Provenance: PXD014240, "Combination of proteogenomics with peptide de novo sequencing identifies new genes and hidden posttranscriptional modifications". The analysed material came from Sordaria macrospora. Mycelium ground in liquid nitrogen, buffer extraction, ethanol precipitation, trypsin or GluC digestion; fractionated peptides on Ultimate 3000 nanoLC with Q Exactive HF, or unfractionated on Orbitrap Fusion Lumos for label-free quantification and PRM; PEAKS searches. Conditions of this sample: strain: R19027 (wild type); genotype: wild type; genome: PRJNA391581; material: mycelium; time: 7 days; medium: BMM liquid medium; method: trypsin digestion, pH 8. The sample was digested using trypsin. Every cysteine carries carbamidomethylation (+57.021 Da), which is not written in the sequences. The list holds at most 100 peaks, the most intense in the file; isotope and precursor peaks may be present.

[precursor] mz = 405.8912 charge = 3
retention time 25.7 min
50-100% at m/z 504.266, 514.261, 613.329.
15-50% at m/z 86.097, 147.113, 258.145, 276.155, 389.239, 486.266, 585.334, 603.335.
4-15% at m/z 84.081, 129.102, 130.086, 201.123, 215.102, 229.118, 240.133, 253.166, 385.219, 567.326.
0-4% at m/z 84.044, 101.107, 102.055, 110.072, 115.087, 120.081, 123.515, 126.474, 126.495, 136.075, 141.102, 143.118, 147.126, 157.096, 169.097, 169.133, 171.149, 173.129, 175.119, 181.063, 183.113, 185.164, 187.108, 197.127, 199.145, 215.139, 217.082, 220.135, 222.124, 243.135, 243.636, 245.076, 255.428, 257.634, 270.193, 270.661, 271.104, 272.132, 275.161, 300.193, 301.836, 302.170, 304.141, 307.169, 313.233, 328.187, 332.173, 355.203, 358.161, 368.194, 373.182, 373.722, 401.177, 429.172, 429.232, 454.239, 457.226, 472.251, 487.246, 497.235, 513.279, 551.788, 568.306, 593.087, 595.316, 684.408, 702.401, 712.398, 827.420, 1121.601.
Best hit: LRDEVVDLEK, 0.99
PTMs: none
Formula: C52H90N14O19
Precursor error: +0.9 ppm
Matched intensity: 91%
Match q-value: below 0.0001
Precursor neutral mass: 1214.652 Da
Assigned peaks: y(1) (147.11), y(2) (276.16), y(3) (389.24), y(4) (504.27), y(5) (603.34), y(5)^2 (302.17), y(6) (702.40), y(9)^2 (551.79), b(2) (270.19), b(3) (385.22), b(4) (514.26), b(4)^2 (257.63), b(5) (613.33), b(5)^2 (307.17), b(6) (712.40), b(7) (827.42), y(1)-18 (129.10), y(1)-17 (130.09), y(2)-18 (258.15), b(2)-17 (253.17), b(3)-17 (368.19), b(4)-17 (497.24), b(5)-18 (595.32), a(4) (486.27), a(5) (585.33), int. VV-28 (171.15), int. VD-28 (187.11), int. VV (199.15), int. EV-28 (201.12), int. VD (215.10), int. LE-28 (215.14), int. DE-28 (217.08), int. EV (229.12), int. LE (243.14), int. DE (245.08), int. EVV (328.19), int. DLE (358.16), int. RDE (401.18), int. VDLE (457.23), imm E-18 (84.04), imm K-17 (84.08), imm L/I (86.10), imm K (101.11), imm E (102.06)